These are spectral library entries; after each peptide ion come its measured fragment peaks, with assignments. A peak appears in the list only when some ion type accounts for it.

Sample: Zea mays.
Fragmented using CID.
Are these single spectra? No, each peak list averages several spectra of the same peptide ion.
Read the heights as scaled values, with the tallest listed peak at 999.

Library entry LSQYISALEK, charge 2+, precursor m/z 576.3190
1. 276.1509;61 "y2"
2. 311.1648;104 "b3-H2O"
3. 329.1767;85 "b3"
4. 379.1534;77 "SQY internal"
5. 389.2332;129 "y3"
6. 460.2682;145 "y4"
7. 467.2476;203 "y8-H2O++"
8. 511.2550;82 "y9-NH3++"
9. 529.2893;48 "y5-H2O"
10. 547.2996;672 "y5"
11. 567.3066;63 "precursor-H2O++"
12. 660.3821;696 "y6"
13. 763.3866;52 "b7"
14. 823.4434;999 "y7"
15. 934.4755;247 "y8-NH3"
16. 951.5009;383 "y8"
17. 1020.5238;81 "y9-H2O"
18. 1021.5144;94 "y9-H2O iso1"
19. 1038.5312;509 "y9"
Assignment confidence: 0.99

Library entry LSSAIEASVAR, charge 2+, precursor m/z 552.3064
1. 341.1822;78 "b4-H2O"
2. 359.1856;99 "b4"
3. 432.2472;94 "y4"
4. 443.2363;106 "y9-H2O++"
5. 472.2657;74 "b5"
6. 503.2872;321 "y5"
7. 632.3290;999 "y6"
8. 745.4097;703 "y7"
9. 816.4446;186 "y8"
10. 903.4775;289 "y9"
11. 990.5005;492 "y10"
Assignment confidence: 0.99

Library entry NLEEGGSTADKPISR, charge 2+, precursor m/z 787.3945
1. 357.1703;277 "b3"
2. 472.2795;656 "y4"
3. 486.2106;227 "b4"
4. 544.7774;342 "y11++"
5. 600.3740;699 "y5"
6. 609.3010;270 "y12++"
7. 609.8000;284 "y12++ iso1"
8. 673.8183;475 "y13++"
9. 687.2815;219 "b7"
10. 715.3965;235 "y6"
11. 778.3802;432 "precursor-H2O++"
12. 778.8745;999 "precursor-NH3++"
13. 887.4815;492 "y8"
14. 974.3831;221 "b10"
15. 974.5144;274 "y9"
16. 1031.5334;326 "y10"
17. 1088.5509;747 "y11"
18. 1102.4891;146 "b11"
19. 1217.5966;402 "y12"
20. 1346.6396;221 "y13"
Assignment confidence: 0.99

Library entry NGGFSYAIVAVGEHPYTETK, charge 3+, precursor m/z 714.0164
1. 322.1377;211 "SYA internal"
2. 435.2208;293 "SYAI internal"
3. 446.1593;170 "b5-NH3"
4. 531.2403;112 "y9++"
5. 616.2926;529 "y11++"
6. 665.8243;774 "y12++"
7. 722.3645;458 "y13++"
8. 738.3591;925 "y6"
9. 757.8866;572 "y14++"
10. 839.4116;560 "y15++"
11. 875.4093;393 "y7"
12. 882.9326;735 "y16++"
13. 956.4633;248 "y17++"
14. 1061.4742;999 "y9"
15. 1160.5450;261 "y10"
16. 1231.5806;564 "y11"
Assignment confidence: 0.99

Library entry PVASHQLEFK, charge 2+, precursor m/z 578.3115
1. 294.1751;161 "y2"
2. 423.2176;80 "y3"
3. 424.1895;96 "ASHQ internal"
4. 431.7171;83 "b8++"
5. 480.2443;201 "y8++"
6. 492.2470;140 "b5"
7. 529.7754;182 "y9++"
8. 536.2980;181 "y4"
9. 569.2938;174 "precursor-H2O++"
10. 620.3048;202 "b6"
11. 647.3298;106 "y5-NH3"
12. 664.3551;247 "y5"
13. 733.3884;190 "b7"
14. 801.4150;364 "y6"
15. 862.4293;361 "b8"
16. 888.4421;356 "y7"
17. 959.4798;999 "y8"
18. 1009.4909;137 "b9"
19. 1058.5493;255 "y9"
Assignment confidence: 0.99